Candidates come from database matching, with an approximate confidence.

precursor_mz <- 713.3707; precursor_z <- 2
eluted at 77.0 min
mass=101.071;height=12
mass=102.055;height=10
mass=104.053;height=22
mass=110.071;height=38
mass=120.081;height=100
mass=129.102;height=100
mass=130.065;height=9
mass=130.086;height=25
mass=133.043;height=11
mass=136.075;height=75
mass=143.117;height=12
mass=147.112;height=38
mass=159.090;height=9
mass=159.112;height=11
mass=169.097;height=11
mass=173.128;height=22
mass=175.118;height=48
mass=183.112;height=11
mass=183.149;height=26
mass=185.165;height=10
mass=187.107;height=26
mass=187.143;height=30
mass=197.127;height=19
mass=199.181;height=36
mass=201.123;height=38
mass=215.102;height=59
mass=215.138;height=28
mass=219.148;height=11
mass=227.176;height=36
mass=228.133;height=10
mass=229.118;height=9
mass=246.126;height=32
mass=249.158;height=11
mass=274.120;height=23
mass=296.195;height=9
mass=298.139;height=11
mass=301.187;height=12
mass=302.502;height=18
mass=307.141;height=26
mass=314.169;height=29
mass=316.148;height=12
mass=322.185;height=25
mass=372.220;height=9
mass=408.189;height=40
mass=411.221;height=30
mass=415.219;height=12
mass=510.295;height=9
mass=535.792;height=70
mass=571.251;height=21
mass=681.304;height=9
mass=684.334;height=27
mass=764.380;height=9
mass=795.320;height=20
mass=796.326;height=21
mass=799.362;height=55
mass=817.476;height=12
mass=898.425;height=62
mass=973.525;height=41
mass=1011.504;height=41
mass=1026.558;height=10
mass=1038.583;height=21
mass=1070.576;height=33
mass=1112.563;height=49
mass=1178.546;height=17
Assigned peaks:
ion	m/z
y1-H2O	129.102
y1-NH3	130.086
immonium C(cam)	133.043
immonium Y	136.075
y1	147.112
a2	187.107
b2	215.102
int(DVT-H2O)	298.139
y2	307.141
b3	314.169
int(DVT)	316.148
y3	408.189
b4	415.219
b5-H2O	510.295
y4	571.251
y5	684.334
y6	799.362
y7	898.425
y8	1011.504
y9	1112.563
Rank 1: VDVTLVDLYTC(cam)K
Reliability: 0.99
Modifications: carbamidomethylation on C11; Formula: C63H104N14O21S; Matched intensity: 42%; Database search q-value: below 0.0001; Source protein: chymotrypsin (100118901, A0A7M6UVW8); Species: Nasonia vitripennis; Observed mass: 1424.727 Da

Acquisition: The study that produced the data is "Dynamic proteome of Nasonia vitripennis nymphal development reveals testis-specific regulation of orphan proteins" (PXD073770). Sample organism: Nasonia vitripennis. Digestion protease: trypsin. Tandem mass spectra were obtained on Q Exactive HF.